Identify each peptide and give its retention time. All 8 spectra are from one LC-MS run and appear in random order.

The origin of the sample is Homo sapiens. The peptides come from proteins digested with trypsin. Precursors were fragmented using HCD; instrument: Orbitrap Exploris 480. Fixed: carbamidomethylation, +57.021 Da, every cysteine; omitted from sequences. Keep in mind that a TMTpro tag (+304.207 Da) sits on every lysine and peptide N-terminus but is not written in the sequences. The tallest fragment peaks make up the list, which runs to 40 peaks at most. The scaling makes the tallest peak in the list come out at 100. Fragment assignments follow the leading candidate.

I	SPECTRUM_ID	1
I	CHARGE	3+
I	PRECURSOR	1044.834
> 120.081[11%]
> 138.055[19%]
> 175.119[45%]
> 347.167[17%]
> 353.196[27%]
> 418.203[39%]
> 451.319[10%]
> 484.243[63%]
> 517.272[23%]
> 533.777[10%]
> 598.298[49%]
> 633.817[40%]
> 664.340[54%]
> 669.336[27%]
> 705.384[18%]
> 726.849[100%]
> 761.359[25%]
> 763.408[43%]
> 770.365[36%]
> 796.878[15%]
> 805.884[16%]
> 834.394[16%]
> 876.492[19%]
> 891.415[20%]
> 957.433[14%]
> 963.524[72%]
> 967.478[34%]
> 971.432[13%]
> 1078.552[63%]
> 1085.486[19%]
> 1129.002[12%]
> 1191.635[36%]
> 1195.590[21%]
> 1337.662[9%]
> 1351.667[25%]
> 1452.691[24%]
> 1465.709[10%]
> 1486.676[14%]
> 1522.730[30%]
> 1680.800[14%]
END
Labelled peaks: 175.119 = y1+ +R | 347.167 = y3+ +GD | 418.203 = y4+ +A | 517.272 = y5+ +V | 664.340 = y6+ +F | 763.408 = y7+ +V | 876.492 = y8+ +L | 963.524 = y9+ +S | 1078.552 = y10+ +D | 1191.635 = y11+ +L | 1351.667 = y12+ +C | 1465.709 = y13+ +N | 1522.730 = y14+ +G | 1680.800 = y16+ +SA | 705.384 = b3+ +RED | 353.196 = b3++ | 967.478 = b5+ +FD | 484.243 = b5++ | 533.777 = b6++ +V | 1195.590 = b7+ +E | 598.298 = b7++ | 633.817 = b8++ +A | 1337.662 = b9+ +A | 669.336 = b9++ | 1452.691 = b10+ +D | 726.849 = b10++ | 770.365 = b11++ +S | 805.884 = b12++ +A | 834.394 = b13++ +G | 891.415 = b14++ +N | 971.432 = b15++ +C | 1085.486 = b17++ +LD | 1129.002 = b18++ +S | 761.359 = b11-H2O++ | 796.878 = b12-H2O++ | 120.081 = immonium F
Match: REDFDVEAADSAGNCLDSLVFVAGDR
Estimated probability: 99%
Retention time: 96.5 min

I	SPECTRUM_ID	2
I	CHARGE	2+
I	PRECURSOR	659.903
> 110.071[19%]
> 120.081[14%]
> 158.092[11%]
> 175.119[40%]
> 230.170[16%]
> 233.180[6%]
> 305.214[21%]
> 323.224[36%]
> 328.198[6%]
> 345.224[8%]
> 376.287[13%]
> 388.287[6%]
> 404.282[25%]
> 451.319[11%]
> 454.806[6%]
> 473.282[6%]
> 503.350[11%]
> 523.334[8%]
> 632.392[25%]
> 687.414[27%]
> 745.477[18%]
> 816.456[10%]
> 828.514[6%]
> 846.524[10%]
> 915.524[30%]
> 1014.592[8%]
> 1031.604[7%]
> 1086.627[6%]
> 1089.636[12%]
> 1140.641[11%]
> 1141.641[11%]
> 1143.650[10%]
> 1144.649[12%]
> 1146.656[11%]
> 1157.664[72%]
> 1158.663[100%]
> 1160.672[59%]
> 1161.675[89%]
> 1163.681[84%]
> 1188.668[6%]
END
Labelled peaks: 175.119 = y1+ +R | 345.224 = y3+ +GL | 473.282 = y4+ +Q | 687.414 = y6+ +LT | 816.456 = y7+ +E | 915.524 = y8+ +V | 404.282 = b1+ +V | 503.350 = b2+ +V | 632.392 = b3+ +E | 745.477 = b4+ +L | 846.524 = b5+ +T | 1031.604 = b7+ +QG | 158.092 = y1-NH3+ | 328.198 = y3-NH3+ | 828.514 = b5-H2O+ | 376.287 = a1+ | 305.214 = tag ion
Match: VVELTQGLR
Estimated probability: 99%
Retention time: 76.0 min

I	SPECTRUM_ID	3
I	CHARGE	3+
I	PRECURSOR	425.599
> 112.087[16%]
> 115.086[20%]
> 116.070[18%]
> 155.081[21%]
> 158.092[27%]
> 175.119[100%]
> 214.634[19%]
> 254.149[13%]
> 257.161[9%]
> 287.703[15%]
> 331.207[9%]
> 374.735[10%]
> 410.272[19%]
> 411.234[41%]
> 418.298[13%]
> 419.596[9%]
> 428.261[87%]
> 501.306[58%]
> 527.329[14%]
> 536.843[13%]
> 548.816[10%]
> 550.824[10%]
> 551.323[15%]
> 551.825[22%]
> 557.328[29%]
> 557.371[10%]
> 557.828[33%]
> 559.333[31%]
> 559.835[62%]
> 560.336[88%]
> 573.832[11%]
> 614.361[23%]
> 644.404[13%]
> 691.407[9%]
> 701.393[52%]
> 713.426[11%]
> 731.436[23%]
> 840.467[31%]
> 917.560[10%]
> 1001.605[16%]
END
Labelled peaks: 175.119 = y1+ +R | 331.207 = y3+ +GV | 428.261 = y4+ +P | 214.634 = y4++ | 527.329 = y5+ +V | 614.361 = y6+ +S | 701.393 = y7+ +S | 418.298 = b1+ +L | 287.703 = b2++ +R | 374.735 = b4++ +SS | 1001.605 = b7+ +VPG | 501.306 = b7++ | 158.092 = y1-NH3+ | 257.161 = y2-NH3+ | 411.234 = y4-NH3+ | 840.467 = y8-NH3+ | 557.371 = b2-NH3+ | 644.404 = b3-NH3+ | 731.436 = b4-NH3+ | 419.596 = parent-H2O+++ | 155.081 = int PG | 254.149 = int VPG | 112.087 = immonium R-NH3
Match: LRSSVPGVR
Estimated probability: 99%
Retention time: 43.0 min

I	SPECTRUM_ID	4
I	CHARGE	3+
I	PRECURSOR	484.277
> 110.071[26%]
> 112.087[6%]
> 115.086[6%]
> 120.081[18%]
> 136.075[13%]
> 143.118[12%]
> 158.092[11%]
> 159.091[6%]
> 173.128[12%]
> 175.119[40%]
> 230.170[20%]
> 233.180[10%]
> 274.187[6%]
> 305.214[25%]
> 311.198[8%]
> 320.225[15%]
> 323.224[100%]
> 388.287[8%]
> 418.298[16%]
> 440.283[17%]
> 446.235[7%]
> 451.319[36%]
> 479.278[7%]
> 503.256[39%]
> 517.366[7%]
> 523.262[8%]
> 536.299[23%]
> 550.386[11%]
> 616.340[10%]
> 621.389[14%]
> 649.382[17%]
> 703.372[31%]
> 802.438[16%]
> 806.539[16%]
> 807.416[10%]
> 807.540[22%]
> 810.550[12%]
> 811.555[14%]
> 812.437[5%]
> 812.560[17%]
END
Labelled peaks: 175.119 = y1+ +R | 446.235 = y4+ +VGD | 503.256 = y5+ +G | 616.340 = y6+ +L | 703.372 = y7+ +S | 802.438 = y8+ +V | 479.278 = b2+ +SS | 536.299 = b3+ +G | 649.382 = b4+ +I | 158.092 = y1-NH3+ | 621.389 = a4+ | 112.087 = immonium R-NH3 | 305.214 = tag ion
Match: SSGIVSLGVGDR
Estimated probability: 99%
Retention time: 53.4 min

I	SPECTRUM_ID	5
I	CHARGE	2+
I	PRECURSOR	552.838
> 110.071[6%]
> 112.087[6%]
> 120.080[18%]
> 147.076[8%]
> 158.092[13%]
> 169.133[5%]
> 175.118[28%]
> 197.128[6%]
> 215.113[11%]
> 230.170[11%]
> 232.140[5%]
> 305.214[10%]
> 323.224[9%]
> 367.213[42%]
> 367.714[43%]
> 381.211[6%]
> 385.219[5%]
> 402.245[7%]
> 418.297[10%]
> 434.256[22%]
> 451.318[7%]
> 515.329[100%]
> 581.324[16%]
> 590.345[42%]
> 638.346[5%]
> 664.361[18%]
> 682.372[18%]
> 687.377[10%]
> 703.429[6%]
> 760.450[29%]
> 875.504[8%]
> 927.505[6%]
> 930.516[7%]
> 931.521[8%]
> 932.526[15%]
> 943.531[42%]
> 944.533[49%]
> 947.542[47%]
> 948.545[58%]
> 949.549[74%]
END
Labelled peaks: 175.118 = y1+ +R | 232.140 = y2+ +G | 402.245 = y4+ +GL | 515.329 = y5+ +L | 687.377 = y7+ +GD | 418.297 = b1+ +L | 590.345 = b3+ +GD | 703.429 = b4+ +L | 760.450 = b5+ +G | 158.092 = y1-NH3+ | 215.113 = y2-NH3+ | 385.219 = y4-NH3+ | 112.087 = immonium R-NH3 | 305.214 = tag ion
Match: LGDLGLGR
Estimated probability: 99%
Retention time: 75.3 min

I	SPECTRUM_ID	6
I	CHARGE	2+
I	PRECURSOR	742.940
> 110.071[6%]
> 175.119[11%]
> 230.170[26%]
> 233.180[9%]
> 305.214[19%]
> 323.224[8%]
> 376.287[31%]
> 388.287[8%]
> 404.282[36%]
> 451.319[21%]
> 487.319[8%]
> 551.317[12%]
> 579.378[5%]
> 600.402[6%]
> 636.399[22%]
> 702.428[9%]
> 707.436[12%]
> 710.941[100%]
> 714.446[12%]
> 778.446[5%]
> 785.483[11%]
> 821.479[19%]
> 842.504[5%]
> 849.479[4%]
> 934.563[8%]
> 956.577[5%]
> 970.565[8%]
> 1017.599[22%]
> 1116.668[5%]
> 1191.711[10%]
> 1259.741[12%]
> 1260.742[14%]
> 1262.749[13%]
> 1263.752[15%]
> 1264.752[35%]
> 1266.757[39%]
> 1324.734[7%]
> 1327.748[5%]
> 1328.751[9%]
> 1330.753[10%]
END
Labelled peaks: 451.319 = y1+ +K | 579.378 = y2+ +Q | 636.399 = y3+ +G | 707.436 = y4+ +A | 821.479 = y5+ +N | 934.563 = y6+ +L | 404.282 = b1+ +V | 551.317 = b2+ +M(+15.99) | 778.446 = b4+ +LN | 849.479 = b5+ +A | 1017.599 = y7-CH4SO+ | 487.319 = b2-CH4SO+ | 600.402 = b3-CH4SO+ | 714.446 = b4-CH4SO+ | 785.483 = b5-CH4SO+ | 842.504 = b6-CH4SO+ | 970.565 = b7-CH4SO+ | 376.287 = a1+ | 710.941 = parent-CH4SO++ | 305.214 = tag ion
Match: VM(+15.99)LNAGQK
Estimated probability: 99%
Retention time: 55.7 min

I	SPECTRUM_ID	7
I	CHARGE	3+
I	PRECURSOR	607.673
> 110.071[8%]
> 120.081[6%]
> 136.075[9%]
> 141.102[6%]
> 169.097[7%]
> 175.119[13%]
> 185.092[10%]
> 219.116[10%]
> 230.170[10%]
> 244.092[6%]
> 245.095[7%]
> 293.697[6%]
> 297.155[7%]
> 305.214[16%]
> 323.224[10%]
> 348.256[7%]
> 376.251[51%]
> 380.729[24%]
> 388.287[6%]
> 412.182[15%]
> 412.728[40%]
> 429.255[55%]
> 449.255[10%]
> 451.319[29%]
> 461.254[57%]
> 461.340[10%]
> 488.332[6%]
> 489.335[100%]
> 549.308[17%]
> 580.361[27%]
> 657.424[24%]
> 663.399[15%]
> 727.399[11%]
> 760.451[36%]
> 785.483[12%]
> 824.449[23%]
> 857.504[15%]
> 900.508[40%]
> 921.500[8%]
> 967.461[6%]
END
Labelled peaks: 451.319 = y1+ +K | 580.361 = y2+ +E | 727.399 = y3+ +M(+15.99) | 824.449 = y4+ +P | 412.728 = y4++ | 921.500 = y5+ +P | 461.254 = y5++ | 376.251 = b1+ +A | 489.335 = b2+ +L | 657.424 = b4+ +PA | 785.483 = b5+ +Q | 900.508 = b6+ +D | 663.399 = y3-CH4SO+ | 760.451 = y4-CH4SO+ | 380.729 = y4-CH4SO++ | 857.504 = y5-CH4SO+ | 429.255 = y5-CH4SO++ | 348.256 = a1+ | 461.340 = a2+ | 141.102 = int PA-CO | 169.097 = int PA | 244.092 = int QD | 245.095 = int PM(+15.99) | 297.155 = int PAQ | 412.182 = int PAQD | 305.214 = tag ion
Match: ALPAQDPPM(+15.99)EK
Estimated probability: 99%
Retention time: 56.9 min

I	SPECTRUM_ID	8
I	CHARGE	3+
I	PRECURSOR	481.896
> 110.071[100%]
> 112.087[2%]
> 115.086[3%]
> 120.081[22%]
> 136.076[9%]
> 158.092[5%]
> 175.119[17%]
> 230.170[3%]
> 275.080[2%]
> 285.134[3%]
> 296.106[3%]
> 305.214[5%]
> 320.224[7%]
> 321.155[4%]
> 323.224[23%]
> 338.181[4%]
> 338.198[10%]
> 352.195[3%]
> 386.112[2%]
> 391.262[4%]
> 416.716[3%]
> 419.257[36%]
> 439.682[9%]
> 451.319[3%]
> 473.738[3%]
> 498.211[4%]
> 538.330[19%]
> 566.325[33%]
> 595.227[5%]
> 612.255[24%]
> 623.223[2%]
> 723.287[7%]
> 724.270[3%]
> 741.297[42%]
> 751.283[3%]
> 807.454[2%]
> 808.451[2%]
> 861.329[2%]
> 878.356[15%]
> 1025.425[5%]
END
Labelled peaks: 175.119 = y1+ +R | 338.181 = y2+ +Y | 498.211 = y3+ +C | 612.255 = y4+ +N | 741.297 = y5+ +E | 878.356 = y6+ +H | 439.682 = y6++ | 1025.425 = y7+ +F | 419.257 = b1+ +N | 566.325 = b2+ +F | 352.195 = b3++ +H | 416.716 = b4++ +E | 473.738 = b5++ +N | 158.092 = y1-NH3+ | 321.155 = y2-NH3+ | 595.227 = y4-NH3+ | 723.287 = y5-H2O+ | 724.270 = y5-NH3+ | 861.329 = y6-NH3+ | 391.262 = a1+ | 538.330 = a2+ | 275.080 = int NC | 285.134 = int FH | 110.071 = immonium H | 112.087 = immonium R-NH3 | 120.081 = immonium F | 136.076 = immonium Y | 305.214 = tag ion
Match: NFHENCYR
Estimated probability: 99%
Retention time: 30.0 min